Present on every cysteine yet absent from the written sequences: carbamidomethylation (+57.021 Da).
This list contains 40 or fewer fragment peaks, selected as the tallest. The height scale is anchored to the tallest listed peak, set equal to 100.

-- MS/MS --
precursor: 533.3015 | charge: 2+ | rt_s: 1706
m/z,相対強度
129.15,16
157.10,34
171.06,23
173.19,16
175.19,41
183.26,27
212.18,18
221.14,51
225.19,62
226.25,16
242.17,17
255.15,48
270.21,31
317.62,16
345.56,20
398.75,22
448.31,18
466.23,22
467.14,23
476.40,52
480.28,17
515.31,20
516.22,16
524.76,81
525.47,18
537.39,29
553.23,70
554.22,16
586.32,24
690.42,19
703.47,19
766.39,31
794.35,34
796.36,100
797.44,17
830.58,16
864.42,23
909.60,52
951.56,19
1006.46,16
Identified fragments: y1 at 175.19, y5 at 586.32, y7 at 796.36, y7²⁺ at 398.75, y8 at 909.60, b2 at 270.21, b4 at 480.28, b5 at 537.39, b7 at 794.35, y1-H2O at 157.10, y2-NH3 at 255.15, a1 at 129.15, a2 at 242.17, parent-H2O²⁺ at 524.76, y7 isotope at 797.44
Assignment: RLPLGPCPR
Assignment confidence: near certain
Chemical formula: C46H80N16O11S; Monoisotopic mass: 1064.5913 Da; Mass error: -2.7 ppm; Explained intensity: 47%; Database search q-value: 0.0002; Source protein: WD repeat-containing protein 81 (WDR81, Q562E7); Residues: 70-78; Protein's organism: Homo sapiens; Precursor neutral mass: 1064.588 Da

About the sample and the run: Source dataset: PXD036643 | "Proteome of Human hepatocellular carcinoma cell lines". The sample is from Homo sapiens. Proteomic profiling of nine commonly used hepatocellular carcinoma cell lines, with each cell line's digest fractionated by high-pH reversed-phase chromatography into six fractions and analysed by data-dependent LC-MS/MS. The aim is a proteome overview of the cell lines and a spectral library for DIA quantification. The runs here are the six fractions of one replicate of the HCCLM3 cell line. The sample: run type: fraction series; strain: HCCLM3; material: cultured cells; health: hepatocellular carcinoma; medium: DMEM with 10% fetal bovine serum; extract: whole-cell lysate tryptic peptides, high-pH reversed-phase fractionated; fraction: 6. The peptides result from digestion with trypsin. Instrument: Q Exactive HF (fragmentation by HCD). Fragments were measured at unit resolution, so match them within 0.5 m/z.